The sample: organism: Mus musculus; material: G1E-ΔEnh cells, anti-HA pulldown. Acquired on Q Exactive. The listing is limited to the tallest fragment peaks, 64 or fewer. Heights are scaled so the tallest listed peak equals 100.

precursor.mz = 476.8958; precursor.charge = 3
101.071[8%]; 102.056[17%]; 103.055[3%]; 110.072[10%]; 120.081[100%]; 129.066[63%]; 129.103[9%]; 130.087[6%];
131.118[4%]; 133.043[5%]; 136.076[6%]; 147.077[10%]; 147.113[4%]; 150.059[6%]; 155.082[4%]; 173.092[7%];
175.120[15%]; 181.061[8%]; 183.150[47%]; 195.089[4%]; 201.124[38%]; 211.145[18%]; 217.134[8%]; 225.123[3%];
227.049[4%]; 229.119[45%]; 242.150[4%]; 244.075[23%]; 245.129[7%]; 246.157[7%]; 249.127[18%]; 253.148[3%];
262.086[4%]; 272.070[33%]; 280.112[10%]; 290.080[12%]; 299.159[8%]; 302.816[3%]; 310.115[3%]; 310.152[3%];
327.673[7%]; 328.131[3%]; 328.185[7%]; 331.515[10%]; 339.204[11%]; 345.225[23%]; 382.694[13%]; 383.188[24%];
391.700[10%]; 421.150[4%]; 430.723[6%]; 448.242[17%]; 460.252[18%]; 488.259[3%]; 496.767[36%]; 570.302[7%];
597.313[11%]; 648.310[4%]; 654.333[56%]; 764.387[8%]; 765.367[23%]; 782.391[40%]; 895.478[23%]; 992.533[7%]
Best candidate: EC(+57.02)FPLQGHDVAR
ID confidence: very strong
Monoisotopic mass: 1427.6616 Da
Precursor error: +2.8 ppm
Cleavages seen: 10 of 11
Precursor neutral mass: 1427.666 Da
Residues whose order the peaks leave open: E1-C2
Matched peaks: y1 (175.120) | y2 (246.157) | y3 (345.225) | y4 (460.252) | y5 (597.313) | y5++ (299.159) | y6 (654.333) | y6++ (327.673) | y7 (782.391) | y7++ (391.700) | y8 (895.478) | y8++ (448.242) | y9 (992.533) | y9++ (496.767) | y9+++ (331.515) | y10++ (570.302) | b2 (290.080) | y7-H2O (764.387) | y7-NH3 (765.367) | y7-H2O++ (382.694) | y7-NH3++ (383.188) | y9-NH3++ (488.259) | b2-H2O (272.070) | a1 (102.056) | a2 (262.086) | internal PL-CO (183.150) | internal GH (195.089) | internal PL (211.145) | internal FP-CO (217.134) | internal LQ (242.150) | internal FP (245.129) | internal GHD (310.115) | internal PLQ (339.204) | internal PLQGHD (648.310) | imm Q (101.071) | imm H (110.072) | imm F (120.081) | imm C(cam) (133.043)